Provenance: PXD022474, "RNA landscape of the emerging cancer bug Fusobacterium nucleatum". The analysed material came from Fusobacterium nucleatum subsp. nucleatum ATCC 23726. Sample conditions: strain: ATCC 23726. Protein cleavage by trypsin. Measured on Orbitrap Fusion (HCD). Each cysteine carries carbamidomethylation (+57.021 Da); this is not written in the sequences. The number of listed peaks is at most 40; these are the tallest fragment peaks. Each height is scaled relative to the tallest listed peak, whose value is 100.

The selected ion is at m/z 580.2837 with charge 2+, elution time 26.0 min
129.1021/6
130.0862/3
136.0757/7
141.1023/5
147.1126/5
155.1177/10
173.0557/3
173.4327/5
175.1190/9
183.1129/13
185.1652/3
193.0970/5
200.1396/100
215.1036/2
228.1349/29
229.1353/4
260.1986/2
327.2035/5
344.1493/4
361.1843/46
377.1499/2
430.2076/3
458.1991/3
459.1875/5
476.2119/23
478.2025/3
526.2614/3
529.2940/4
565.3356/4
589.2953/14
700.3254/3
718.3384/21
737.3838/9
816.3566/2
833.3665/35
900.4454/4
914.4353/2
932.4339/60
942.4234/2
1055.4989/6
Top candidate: NIVDELN(+0.98)GER
Match probability: 0.99
Mass error: +1.0 ppm | Explained intensity: 75% | Cleavages seen: 7 of 9 | Observed mass: 1158.553 Da
Labelled peaks: 173.0557 is internal N(+0.98)G, 175.1190 is y(1), 200.1396 is a(2), 215.1036 is internal VD, 228.1349 is b(2), 327.2035 is b(3), 361.1843 is y(3), 458.1991 is y(4)-H2O, 459.1875 is y(4)-NH3, 476.2119 is y(4), 589.2953 is y(5), 700.3254 is y(6)-H2O, 718.3384 is y(6), 833.3665 is y(7), 932.4339 is y(8)